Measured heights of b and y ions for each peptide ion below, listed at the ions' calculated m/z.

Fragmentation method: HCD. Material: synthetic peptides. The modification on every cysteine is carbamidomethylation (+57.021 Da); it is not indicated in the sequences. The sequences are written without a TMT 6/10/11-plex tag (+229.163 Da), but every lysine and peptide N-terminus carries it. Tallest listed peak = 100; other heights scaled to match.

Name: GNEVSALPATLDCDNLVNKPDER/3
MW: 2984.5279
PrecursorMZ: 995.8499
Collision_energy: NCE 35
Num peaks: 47
175.119 23 y1
287.192 6 b1
304.162 100 y2
401.235 9 b2
419.188 2 y3
437.253 3 y5++
494.275 5 y6++
516.241 24 y4
530.277 45 b3
543.809 3 y7++
600.351 5 y8++
629.346 29 b4
657.372 23 y9++
714.886 1 y10++
716.378 44 b5
787.415 97 b6
794.901 15 y11++
852.415 2 y12++
873.499 13 y5
900.499 100 b7
908.957 3 y13++
959.481 3 y14++
987.542 18 y6
997.552 2 b8
1043.526 14 y16++
1068.589 8 b9
1086.610 14 y7
1100.068 2 y17++
1169.636 5 b10
1179.102 2 y19++
1199.695 5 y8
1228.636 2 y20++
1235.654 3 b19++
1282.720 3 b11
1313.737 12 y9
1341.694 6 b21++
1397.747 8 b12
1406.215 3 b22++
1428.764 5 y10
1588.795 8 y11
1672.805 4 b14
1703.822 8 y12
1786.848 1 b15
1816.906 5 y13
1899.932 1 b16
1917.954 2 y14
1988.991 1 y15

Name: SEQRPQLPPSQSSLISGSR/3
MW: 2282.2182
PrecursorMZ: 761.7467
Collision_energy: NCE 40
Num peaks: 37
175.119 68 y1
262.151 8 y2
317.202 17 b1
319.172 8 y3
365.706 16 b4++
406.204 17 y4
446.245 30 b2
478.262 30 b6++
519.289 10 y5
534.804 39 b7++
559.794 9 y11++
574.303 25 b3
583.330 22 b8++
608.320 39 y12++
632.373 13 y6
675.372 19 b10++
719.405 16 y7
730.405 17 b4
739.402 30 b11++
782.918 17 b12++
806.437 25 y8
826.434 49 b13++
827.457 17 b5
882.976 21 b14++
919.498 23 y17++
934.495 16 y9
939.518 18 b15++
955.516 11 b6
984.019 6 y18++
1011.544 8 b17++
1021.527 31 y10
1055.061 17 b18++
1068.600 14 b7
1118.580 66 y11
1215.633 100 y12
1328.717 7 y13
1553.828 23 y15

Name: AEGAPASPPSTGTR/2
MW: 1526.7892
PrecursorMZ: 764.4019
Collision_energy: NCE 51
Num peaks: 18
175.119 39 y1
276.167 4 y2
301.207 49 b1
333.188 9 y3
430.250 58 b2
434.236 6 y4
487.271 74 b3
521.268 4 y5
558.308 100 b4
618.321 9 y6
655.361 22 b5
715.373 15 y7
726.398 16 b6
802.405 4 y8
813.430 6 b7
873.442 2 y9
970.495 5 y10
1098.554 2 y12

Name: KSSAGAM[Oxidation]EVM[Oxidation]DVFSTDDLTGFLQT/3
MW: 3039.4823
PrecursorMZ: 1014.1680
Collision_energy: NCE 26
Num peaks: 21
120.066 3 y1
248.124 34 y2
361.208 14 y3
554.315 5 b7++
565.298 3 y5
618.837 12 b8++
666.346 6 y6
668.371 26 b9++
741.888 18 b10++
799.402 41 b11++
848.936 100 b12++
922.470 82 b13++
965.986 21 b14++
1016.510 6 b15++
1074.024 14 b16++
1131.537 36 b17++
1188.079 32 b18++
1238.603 22 b19++
1267.114 37 b20++
1340.648 54 b21++
1397.190 29 b22++

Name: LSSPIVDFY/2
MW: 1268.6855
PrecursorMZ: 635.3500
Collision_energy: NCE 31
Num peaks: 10
182.081 8 y1
329.150 13 y2
343.254 4 b1
430.286 5 b2
517.318 30 b3
614.371 2 b4
727.455 74 b5
826.524 23 b6
941.551 100 b7
1088.619 4 b8

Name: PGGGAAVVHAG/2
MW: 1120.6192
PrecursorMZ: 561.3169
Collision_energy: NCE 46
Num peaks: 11
284.135 29 y3
383.204 4 y4
384.244 2 b2
441.266 2 b3
482.272 1 y5
488.282 4 b9++
498.287 5 b4
569.324 26 b5
640.362 93 b6
739.430 100 b7
838.498 52 b8

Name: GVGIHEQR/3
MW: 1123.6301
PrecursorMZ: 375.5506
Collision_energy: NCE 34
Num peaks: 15
175.119 17 y1
285.143 52 y4++
287.192 11 b1
303.178 38 y2
347.216 4 b5++
370.196 2 y6++
386.260 20 b2
411.737 3 b6++
432.220 48 y3
443.282 100 b3
475.766 2 b7++
556.366 38 b4
569.279 32 y4
682.363 2 y5
739.385 6 y6

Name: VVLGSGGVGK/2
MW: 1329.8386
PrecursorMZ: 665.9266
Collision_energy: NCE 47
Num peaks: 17
329.239 100 b1
376.276 13 y1
428.307 45 b2
433.297 26 y2
532.366 5 y3
541.391 10 b3
589.387 4 y4
598.413 5 b4
646.409 6 y5
685.445 3 b5
733.441 4 y6
742.466 3 b6
790.462 9 y7
799.488 6 b7
898.556 1 b8
903.546 5 y8
1002.615 3 y9

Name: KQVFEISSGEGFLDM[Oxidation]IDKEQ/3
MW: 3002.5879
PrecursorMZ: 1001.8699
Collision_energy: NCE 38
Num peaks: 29
147.076 4 y1
294.218 3 b1++
358.247 11 b2++
407.781 19 b3++
481.315 21 b4++
545.837 100 b5++
587.428 12 b1
602.379 33 b6++
633.377 36 y3
645.895 28 b7++
689.411 10 b8++
715.487 8 b2
717.922 15 b9++
748.404 24 y4
782.443 25 b10++
810.953 32 b11++
814.555 9 b3
861.488 16 y5
884.488 9 b12++
941.030 2 b13++
961.624 6 b4
998.543 8 b14++
1008.523 4 y6
1090.666 18 b5
1123.550 4 y7
1203.750 8 b6
1236.634 2 y8
1290.782 4 b7
1434.836 1 b9

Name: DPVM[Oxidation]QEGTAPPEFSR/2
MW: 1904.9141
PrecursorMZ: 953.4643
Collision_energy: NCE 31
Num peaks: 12
345.197 100 b1
409.219 20 y3
541.318 20 b3
732.367 70 y6
803.405 20 y7
945.455 20 b6
961.474 50 y9
1090.516 20 y10
1174.561 30 b9
1218.575 20 y11
1497.709 90 b12
1561.732 40 y14